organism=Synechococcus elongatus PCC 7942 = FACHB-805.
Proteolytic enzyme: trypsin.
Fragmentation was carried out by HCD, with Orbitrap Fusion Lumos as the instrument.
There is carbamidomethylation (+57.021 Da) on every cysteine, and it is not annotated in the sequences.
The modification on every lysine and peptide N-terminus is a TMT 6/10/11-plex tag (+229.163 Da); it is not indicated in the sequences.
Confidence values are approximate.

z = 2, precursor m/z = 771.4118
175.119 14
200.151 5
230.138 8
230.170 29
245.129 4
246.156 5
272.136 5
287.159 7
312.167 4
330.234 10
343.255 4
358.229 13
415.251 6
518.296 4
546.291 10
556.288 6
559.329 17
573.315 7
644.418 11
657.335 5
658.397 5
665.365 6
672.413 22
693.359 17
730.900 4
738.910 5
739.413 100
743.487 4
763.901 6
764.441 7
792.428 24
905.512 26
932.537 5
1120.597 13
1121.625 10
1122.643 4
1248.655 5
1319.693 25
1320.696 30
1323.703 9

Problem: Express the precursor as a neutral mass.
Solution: Mass (neutral) 1540.809 Da, computed as (m/z − 1.00728) × 2.

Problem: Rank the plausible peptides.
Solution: QGMFVLPFM[+15.9949]AR
Confidence: 99%

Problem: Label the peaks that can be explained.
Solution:
y1: 175.119
y2: 246.156
b1: 358.229
b2: 415.251
b3: 546.291
b4: 693.359
b5: 792.428
b6: 905.512
y5-CH4SO: 573.315
y8-CH4SO: 932.537
y10-CH4SO: 1120.597
a1: 330.234
a3: 518.296
a4: 665.365
a5: 764.441
p-CH4SO^2: 739.413
whole tag: 230.170

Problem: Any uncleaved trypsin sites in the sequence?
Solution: It has none.